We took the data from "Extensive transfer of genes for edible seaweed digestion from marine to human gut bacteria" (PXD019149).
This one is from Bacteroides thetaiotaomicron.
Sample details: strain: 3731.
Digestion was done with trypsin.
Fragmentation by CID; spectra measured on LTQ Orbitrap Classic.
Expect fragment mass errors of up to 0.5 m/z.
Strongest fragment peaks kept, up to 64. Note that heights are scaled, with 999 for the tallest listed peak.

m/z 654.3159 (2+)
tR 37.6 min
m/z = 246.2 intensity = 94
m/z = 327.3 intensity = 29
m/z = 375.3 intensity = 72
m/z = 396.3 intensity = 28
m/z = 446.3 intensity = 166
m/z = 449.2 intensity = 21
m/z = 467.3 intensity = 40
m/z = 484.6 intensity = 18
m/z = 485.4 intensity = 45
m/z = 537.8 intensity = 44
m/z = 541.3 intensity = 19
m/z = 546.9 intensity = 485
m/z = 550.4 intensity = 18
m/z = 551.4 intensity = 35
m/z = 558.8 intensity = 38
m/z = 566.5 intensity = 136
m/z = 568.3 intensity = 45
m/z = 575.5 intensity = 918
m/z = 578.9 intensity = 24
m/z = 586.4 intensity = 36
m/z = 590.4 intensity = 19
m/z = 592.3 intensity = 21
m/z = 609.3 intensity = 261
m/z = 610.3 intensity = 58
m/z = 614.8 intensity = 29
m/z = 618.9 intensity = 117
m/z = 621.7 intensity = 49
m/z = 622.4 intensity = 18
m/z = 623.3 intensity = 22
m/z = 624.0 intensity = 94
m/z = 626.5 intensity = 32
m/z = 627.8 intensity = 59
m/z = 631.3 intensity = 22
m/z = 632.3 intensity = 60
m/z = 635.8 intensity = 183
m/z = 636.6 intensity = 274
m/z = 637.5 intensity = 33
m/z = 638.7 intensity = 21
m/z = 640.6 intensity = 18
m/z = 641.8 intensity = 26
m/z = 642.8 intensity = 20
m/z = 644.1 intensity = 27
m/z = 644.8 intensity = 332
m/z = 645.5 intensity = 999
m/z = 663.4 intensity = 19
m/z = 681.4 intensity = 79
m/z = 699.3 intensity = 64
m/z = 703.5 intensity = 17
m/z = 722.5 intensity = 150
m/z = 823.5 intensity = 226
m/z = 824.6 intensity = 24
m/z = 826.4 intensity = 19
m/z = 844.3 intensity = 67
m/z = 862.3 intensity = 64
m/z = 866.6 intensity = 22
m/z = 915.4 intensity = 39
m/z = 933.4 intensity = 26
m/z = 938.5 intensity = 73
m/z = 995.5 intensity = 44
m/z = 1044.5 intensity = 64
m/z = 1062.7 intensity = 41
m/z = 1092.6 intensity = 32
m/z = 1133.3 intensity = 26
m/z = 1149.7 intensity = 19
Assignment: ASGPGDTLYAEAR
Assignment confidence: confident, 99%
PTMs: none; Chemical formula: C55H86N16O21; Calculated monoisotopic mass: 1306.6153 Da; Precursor error: +1.5 ppm; Backbone bonds with an ion: 11 of 12; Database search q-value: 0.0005; Precursor neutral mass: 1306.617 Da
Fragment matches:
y2: 246.2
y3: 375.3
y4: 446.3
b6-H2O: 467.3
b6: 485.4
y10 2+: 546.9
y11-H2O 2+: 566.5
b7-H2O: 568.3
y11 2+: 575.5
b7: 586.4
y5-NH3: 592.3
y5: 609.3
y5 13C: 610.3
y12 2+: 618.9
precursor-H2O 2+: 645.5
b8-H2O: 681.4
b8: 699.3
y6: 722.5
y7: 823.5
y7 13C: 824.6
b10-H2O: 915.4
b10: 933.4
y8: 938.5
y9: 995.5
b11-H2O: 1044.5
b11: 1062.7
y10: 1092.6